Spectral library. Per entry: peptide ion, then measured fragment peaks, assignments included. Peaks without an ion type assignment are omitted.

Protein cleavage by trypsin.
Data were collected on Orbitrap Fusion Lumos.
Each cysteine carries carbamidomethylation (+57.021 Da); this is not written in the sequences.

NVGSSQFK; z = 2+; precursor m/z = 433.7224
- 101.07 : 5 imm. Q
- 120.08 : 4 imm. F
- 129.10 : 13 y1-H2O
- 130.09 : 5 y1-NH3
- 147.11 : 9 y1
- 186.12 : 100 a2
- 197.09 : 2 b2-NH3
- 214.12 : 10 b2
- 276.17 : 4 y2-H2O
- 294.18 : 23 y2
- 360.15 : 5 int(GSSQ)
- 404.23 : 4 y3-H2O
- 405.21 : 6 y3-NH3
- 422.24 : 3 y3
- 509.27 : 12 y4
- 596.30 : 10 y5
- 635.32 : 4 y6-H2O
- 636.30 : 3 y6-NH3
- 653.32 : 75 y6
- 752.39 : 2 y7
Probability correct: 99%

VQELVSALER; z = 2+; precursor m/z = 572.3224
- 101.07 : 1 imm. Q
- 157.13 : 3 int(AL-CO)
- 175.12 : 18 y1
- 185.13 : 2 int(AL)
- 185.17 : 1 int(LV-CO)
- 200.14 : 3 a2
- 211.11 : 13 b2-NH3
- 213.16 : 1 int(LV)
- 215.14 : 1 int(EL-CO)
- 225.12 : 1 int(EL-H2O)
- 228.13 : 30 b2
- 240.10 : 2 int(QE-H2O)
- 243.13 : 2 int(EL)
- 258.11 : 6 int(QE)
- 304.16 : 1 y2
- 340.15 : 2 b3-NH3
- 342.20 : 2 int(ELV)
- 353.18 : 1 int(QEL-H2O)
- 357.18 : 20 b3
- 371.19 : 4 int(QEL)
- 400.22 : 1 y3-NH3
- 417.25 : 3 y3
- 442.27 : 2 a4
- 453.23 : 2 b4-NH3
- 470.26 : 5 b4
- 488.28 : 5 y4
- 558.29 : 1 y5-NH3
- 575.31 : 41 y5
- 674.38 : 38 y6
- 787.47 : 36 y7
- 898.50 : 6 y8-H2O
- 916.51 : 100 y8
- 1026.56 : 18 y9-H2O
- 1027.54 : 14 y9-NH3
- 1044.57 : 4 y9
Probability correct: 99%

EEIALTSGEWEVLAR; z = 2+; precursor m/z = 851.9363
- 102.05 : 2 a1
- 157.13 : 5 int(IA-CO)
- 175.12 : 17 y1
- 185.13 : 9 int(IA)
- 215.14 : 4 int(LT)
- 231.10 : 12 a2
- 241.08 : 11 b2-H2O
- 243.13 : 3 int(EI)
- 246.16 : 7 y2
- 259.09 : 45 b2
- 314.17 : 5 int(EIA)
- 354.17 : 28 b3-H2O
- 359.24 : 5 y3
- 372.17 : 15 b3
- 425.20 : 9 b4-H2O
- 443.21 : 17 b4
- 458.31 : 9 y4
- 773.43 : 18 y6
- 959.49 : 32 y8
- 1046.52 : 54 y9
- 1147.57 : 100 y10
- 1260.66 : 42 y11
- 1331.69 : 40 y12
Probability correct: 99%

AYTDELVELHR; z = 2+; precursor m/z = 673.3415
- 102.05 : 1 imm. E
- 110.07 : 3 imm. H
- 136.08 : 54 imm. Y
- 158.09 : 1 y1-NH3
- 175.12 : 26 y1
- 185.16 : 1 int(LV-CO)
- 189.09 : 5 int(TD-CO)
- 199.07 : 3 int(TD-H2O)
- 207.11 : 87 a2
- 213.16 : 2 int(LV)
- 215.14 : 2 int(EL-CO)
- 217.08 : 16 int(TD)
- 235.11 : 32 b2
- 237.12 : 4 int(YT-CO)
- 243.13 : 2 int(EL)
- 245.08 : 6 int(DE)
- 247.11 : 2 int(YT-H2O)
- 265.12 : 5 int(YT)
- 295.15 : 6 y2-NH3
- 312.18 : 19 y2
- 318.14 : 3 b3-H2O
- 328.11 : 4 int(TDE-H2O)
- 336.16 : 8 b3
- 342.20 : 2 int(ELV)
- 346.12 : 18 int(TDE)
- 358.16 : 6 int(DEL)
- 362.13 : 3 int(YTD-H2O)
- 380.14 : 4 int(YTD)
- 380.19 : 1 int(ELH)
- 408.24 : 3 y3-NH3
- 425.26 : 28 y3
- 433.17 : 4 b4-H2O
- 451.18 : 3 b4
- 459.21 : 8 int(TDEL)
- 505.76 : 3 y8++
- 509.19 : 3 int(YTDE)
- 536.29 : 3 y4-H2O
- 537.28 : 4 y4-NH3
- 552.23 : 2 a5
- 554.30 : 55 y4
- 562.21 : 5 b5-H2O
- 580.22 : 5 b5
- 628.82 : 2 y10-H2O++
- 636.34 : 4 y5-NH3
- 653.37 : 80 y5
- 664.83 : 2 parent-NH3++
- 675.29 : 4 b6-H2O
- 693.31 : 3 b6
- 749.43 : 2 y6-NH3
- 766.46 : 62 y6
- 877.49 : 15 y7-H2O
- 895.50 : 52 y7
- 992.51 : 2 y8-H2O
- 1010.52 : 60 y8
- 1093.56 : 8 y9-H2O
- 1094.55 : 6 y9-NH3
- 1111.57 : 100 y9
- 1274.64 : 3 y10
Probability correct: 99%